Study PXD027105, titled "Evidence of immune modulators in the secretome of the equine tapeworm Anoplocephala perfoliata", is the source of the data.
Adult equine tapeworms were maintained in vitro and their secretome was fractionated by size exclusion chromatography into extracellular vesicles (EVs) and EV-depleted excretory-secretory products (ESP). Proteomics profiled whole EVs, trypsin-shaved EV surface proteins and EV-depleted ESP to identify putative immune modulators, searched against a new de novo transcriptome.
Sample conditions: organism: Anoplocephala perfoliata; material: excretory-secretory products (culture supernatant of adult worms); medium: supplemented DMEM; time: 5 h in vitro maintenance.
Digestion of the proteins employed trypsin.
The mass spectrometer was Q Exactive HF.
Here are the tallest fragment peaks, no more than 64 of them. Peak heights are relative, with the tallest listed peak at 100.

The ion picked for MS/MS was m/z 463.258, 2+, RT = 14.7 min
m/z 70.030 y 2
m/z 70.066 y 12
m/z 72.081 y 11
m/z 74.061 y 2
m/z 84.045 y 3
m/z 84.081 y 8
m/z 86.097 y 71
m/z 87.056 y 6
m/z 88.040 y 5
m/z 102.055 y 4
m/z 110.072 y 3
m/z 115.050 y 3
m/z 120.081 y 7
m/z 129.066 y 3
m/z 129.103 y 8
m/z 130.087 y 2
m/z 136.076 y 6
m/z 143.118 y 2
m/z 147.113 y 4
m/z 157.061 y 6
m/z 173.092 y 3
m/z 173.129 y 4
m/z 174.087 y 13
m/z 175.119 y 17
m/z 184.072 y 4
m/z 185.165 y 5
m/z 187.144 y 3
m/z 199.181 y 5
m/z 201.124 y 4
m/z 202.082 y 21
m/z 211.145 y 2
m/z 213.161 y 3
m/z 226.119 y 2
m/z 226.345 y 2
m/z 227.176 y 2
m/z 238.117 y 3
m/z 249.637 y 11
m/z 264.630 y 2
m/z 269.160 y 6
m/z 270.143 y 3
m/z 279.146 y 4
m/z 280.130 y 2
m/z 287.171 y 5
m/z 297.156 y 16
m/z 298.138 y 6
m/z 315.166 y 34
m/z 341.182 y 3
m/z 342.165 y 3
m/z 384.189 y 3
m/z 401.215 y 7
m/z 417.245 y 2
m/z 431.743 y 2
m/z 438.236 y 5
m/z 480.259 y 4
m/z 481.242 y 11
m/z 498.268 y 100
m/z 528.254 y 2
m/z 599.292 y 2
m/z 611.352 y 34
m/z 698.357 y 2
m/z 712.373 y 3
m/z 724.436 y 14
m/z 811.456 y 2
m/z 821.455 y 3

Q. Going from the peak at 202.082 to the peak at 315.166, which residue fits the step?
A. Measured gap 113.084 versus residue mass 113.084: a match to leucine or isoleucine (L/I).

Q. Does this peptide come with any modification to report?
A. No, nothing to report.

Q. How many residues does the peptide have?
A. Residues: 8.

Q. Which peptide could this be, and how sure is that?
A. NSLLPPER
Match probability: 99%
Close rivals: nothing close

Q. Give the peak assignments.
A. y1 +R 175.12 | y3 +PE 401.22 | y4 +P 498.27 | y4++ 249.64 | y5 +L 611.35 | y6 +L 724.44 | b2 +NS 202.08 | b3 +L 315.17 | y3-NH3 384.19 | y4-H2O 480.26 | y4-NH3 481.24 | b2-H2O 184.07 | b3-H2O 297.16 | b3-NH3 298.14 | a1 87.06 | a2 174.09 | a3 287.17 | internal SL-CO 173.13 | internal LL-CO 199.18 | internal SL 201.12 | internal LP 211.15 | internal LL 227.18 | Imm-P 70.07 | Imm-E-H2O 84.05 | Imm-L/I 86.10 | Imm-E 102.06

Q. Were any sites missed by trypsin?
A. No missed cleavages.

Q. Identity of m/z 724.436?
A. m/z 724.436 corresponds to y6, i.e. the last 6 residues (LLPPER), charge 1+.

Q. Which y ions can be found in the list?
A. y1, y3, y4, y5 and y6.